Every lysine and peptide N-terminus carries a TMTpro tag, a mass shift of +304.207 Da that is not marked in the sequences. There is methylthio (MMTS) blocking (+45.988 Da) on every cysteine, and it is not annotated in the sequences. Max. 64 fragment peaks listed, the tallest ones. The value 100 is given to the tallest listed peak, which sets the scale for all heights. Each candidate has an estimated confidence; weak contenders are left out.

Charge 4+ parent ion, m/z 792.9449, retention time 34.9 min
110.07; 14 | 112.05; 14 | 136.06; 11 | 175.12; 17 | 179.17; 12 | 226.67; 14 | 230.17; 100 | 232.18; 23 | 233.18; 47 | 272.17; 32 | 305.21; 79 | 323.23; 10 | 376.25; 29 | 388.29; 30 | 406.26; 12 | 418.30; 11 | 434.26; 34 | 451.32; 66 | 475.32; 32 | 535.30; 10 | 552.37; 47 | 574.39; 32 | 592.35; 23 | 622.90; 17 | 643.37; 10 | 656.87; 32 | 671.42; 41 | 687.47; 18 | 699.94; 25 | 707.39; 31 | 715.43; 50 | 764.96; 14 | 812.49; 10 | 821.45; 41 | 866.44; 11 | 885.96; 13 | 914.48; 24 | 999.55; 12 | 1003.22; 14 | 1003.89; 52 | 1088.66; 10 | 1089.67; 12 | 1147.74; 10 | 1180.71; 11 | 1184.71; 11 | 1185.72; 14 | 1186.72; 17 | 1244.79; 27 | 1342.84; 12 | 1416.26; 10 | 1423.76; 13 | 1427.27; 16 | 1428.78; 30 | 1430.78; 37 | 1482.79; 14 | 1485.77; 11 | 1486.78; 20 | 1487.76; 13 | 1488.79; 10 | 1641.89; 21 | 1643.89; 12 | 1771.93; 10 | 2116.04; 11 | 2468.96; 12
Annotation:
- 451.32: y1 +K
- 552.37: y2 +T
- 715.43: y3 +Y
- 1147.74: y4 +K
- 1244.79: y5 +P
- 622.90: y5^2+
- 671.42: y6^2+ +P
- 699.94: y7^2+ +G
- 434.26: b1 +E
- 535.30: b2 +T
- 592.35: b5^2+ +KSE
- 656.87: b6^2+ +E
- 707.39: b7^2+ +T
- 1641.89: b9 +LD
- 821.45: b9^2+
- 885.96: b10^2+ +E
- 914.48: b11^2+ +G
- 406.26: a1
- 305.21: tag ion
Best candidate: ETKSEETLDEGPPKYTK
Assignment confidence: confident
Modifications: only the fixed ones
Elemental formula: C116[13C]28H234N24[15N]8O45
Error: -6.4 ppm
Bond coverage: 13 of 16
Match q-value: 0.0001
Species: Homo sapiens
Measured neutral mass: 3167.750 Da
Residues whose order the peaks leave open: K3-E5, L8-D9

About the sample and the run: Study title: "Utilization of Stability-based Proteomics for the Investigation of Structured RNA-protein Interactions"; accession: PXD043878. Sample source (organism): Homo sapiens. Conditions of this sample: strain: LNCaP; material: nuclear lysate. The digest was prepared with trypsin. Precursors were fragmented using HCD; instrument: Orbitrap Exploris 480.